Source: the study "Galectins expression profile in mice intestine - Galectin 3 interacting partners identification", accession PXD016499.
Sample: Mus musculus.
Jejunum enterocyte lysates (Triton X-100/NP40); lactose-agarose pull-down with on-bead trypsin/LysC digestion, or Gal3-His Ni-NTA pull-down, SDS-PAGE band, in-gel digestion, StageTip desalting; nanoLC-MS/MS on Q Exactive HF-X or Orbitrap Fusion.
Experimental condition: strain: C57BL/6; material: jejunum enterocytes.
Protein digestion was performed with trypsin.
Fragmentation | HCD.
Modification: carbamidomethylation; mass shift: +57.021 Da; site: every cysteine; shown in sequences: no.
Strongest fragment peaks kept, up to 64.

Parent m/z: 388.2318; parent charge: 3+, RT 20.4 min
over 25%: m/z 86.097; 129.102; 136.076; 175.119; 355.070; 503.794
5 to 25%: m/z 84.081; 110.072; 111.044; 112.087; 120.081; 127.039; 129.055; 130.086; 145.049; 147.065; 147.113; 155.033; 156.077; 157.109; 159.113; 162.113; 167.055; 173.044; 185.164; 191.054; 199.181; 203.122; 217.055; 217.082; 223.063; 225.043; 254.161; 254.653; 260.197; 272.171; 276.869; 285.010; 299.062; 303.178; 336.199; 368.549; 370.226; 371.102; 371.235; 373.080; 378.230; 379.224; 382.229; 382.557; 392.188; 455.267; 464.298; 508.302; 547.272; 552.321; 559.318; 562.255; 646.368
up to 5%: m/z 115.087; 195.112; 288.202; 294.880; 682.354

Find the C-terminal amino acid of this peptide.
Arginine (R).

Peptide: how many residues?
Its length is 10 residues.

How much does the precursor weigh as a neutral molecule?
1161.674 Da, the result of (m/z minus 1.00728) times 3.

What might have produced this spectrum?
RPPLSSPRPR (99%)

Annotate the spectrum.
{"86.097": "Imm-L/I", "112.087": "Imm-R-NH3", "157.109": "y1-H2O", "175.119": "y1", "254.161": "b2", "254.653": "y4-NH3++", "272.171": "y2", "336.199": "y9+++", "382.229": "p-H2O+++", "382.557": "p-NH3+++", "455.267": "y8++", "464.298": "b4", "503.794": "y9++", "508.302": "y4-NH3"}